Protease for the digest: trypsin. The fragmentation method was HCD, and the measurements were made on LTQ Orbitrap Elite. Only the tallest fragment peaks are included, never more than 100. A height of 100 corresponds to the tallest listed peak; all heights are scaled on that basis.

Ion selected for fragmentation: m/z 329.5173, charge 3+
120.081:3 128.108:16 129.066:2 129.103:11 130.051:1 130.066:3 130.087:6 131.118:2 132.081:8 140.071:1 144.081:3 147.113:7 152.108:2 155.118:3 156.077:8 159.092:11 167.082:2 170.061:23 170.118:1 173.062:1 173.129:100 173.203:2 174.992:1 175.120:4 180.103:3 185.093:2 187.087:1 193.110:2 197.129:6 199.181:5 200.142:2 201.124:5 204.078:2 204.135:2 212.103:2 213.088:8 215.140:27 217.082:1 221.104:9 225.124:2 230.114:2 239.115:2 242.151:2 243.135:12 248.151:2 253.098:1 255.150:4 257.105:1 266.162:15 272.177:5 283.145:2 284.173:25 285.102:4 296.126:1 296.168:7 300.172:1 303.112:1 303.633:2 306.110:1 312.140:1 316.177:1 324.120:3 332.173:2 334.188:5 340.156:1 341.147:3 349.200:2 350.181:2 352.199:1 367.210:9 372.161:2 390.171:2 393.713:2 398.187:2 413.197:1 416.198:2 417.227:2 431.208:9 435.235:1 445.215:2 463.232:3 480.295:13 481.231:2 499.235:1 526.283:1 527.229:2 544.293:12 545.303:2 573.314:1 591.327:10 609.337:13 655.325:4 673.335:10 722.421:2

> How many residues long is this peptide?
Peptide length = 8 residues.

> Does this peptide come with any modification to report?
Yes, record oxidation on M6.

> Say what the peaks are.
y(1)-H2O 129.103; y(1)-NH3 130.087; y(1) 147.113; a(2) 173.129; b(2) 201.124; y(2)-H2O 266.162; y(2) 284.173; y(3)-CH4SO 367.210; EIM(ox)-H2O internal 372.161; EIM(ox) internal 390.171; y(6)²⁺ 393.713; IM(ox)H internal 398.187; y(3)-H2O 413.197; y(3) 431.208; y(4)-CH4SO 480.295; y(4)-H2O 526.283; EIM(ox)H internal 527.229; y(4) 544.293; y(5)-CH4SO 609.337; y(5)-H2O 655.325; y(5) 673.335; y(6)-CH4SO 722.421

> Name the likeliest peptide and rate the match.
- SILEIM(ox)HK 99%